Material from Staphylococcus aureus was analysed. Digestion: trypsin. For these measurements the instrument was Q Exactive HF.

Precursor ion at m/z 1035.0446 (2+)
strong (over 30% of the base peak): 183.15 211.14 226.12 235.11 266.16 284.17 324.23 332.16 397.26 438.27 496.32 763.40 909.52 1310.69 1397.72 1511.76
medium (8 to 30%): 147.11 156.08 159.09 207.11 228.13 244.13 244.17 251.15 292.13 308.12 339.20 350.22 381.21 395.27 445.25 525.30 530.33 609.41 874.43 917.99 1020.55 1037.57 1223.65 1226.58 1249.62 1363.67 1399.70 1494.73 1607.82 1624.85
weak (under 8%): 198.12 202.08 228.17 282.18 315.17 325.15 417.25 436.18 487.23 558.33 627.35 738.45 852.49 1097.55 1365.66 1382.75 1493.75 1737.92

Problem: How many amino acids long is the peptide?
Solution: 18 residues long.

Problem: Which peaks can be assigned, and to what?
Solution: 147.11 is y1 +K, 284.17 is y2 +H, 397.26 is y3 +L, 496.32 is y4 +V, 609.41 is y5 +I, 738.45 is y6 +E, 852.49 is y7 +N, 909.52 is y8 +G, 1037.57 is y9 +Q, 1223.65 is y10 +W, 1310.69 is y11 +S, 1397.72 is y12 +S, 1511.76 is y13 +N, 1624.85 is y14 +L, 1737.92 is y15 +L, 917.99 is y16++ +P, 235.11 is b2 +AY, 332.16 is b3 +P, 445.25 is b4 +L, 558.33 is b5 +L, 266.16 is y2-H2O, 1020.55 is y9-NH3, 1493.75 is y13-H2O, 1494.73 is y13-NH3, 1607.82 is y14-NH3, 207.11 is a2, 417.25 is a4, 530.33 is a5, 183.15 is PL-CO internal, 202.08 is NS internal, 211.14 is PL internal, 228.13 is LN internal, 251.15 is LH internal, 315.17 is LNS internal, 324.23 is PLL internal, 350.22 is VLH internal, 438.27 is PLLN internal, 525.30 is PLLNS internal, 159.09 is immonium W

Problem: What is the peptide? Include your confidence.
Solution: AYPLLNSSWQGNEIVLHK, almost certain

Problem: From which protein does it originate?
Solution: Dihydrolipoamide acetyltransferase component of pyruvate dehydrogenase complex (CV021_07990, A0A7Z1N3T5), residues 266 to 283; it is shared, with other genes numbering 10.

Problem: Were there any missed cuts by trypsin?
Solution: No, none.

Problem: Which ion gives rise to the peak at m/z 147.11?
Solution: m/z 147.11 is due to y1, that is, the last residue (K), charge 1+.

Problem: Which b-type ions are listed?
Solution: b2, b3, b4 and b5.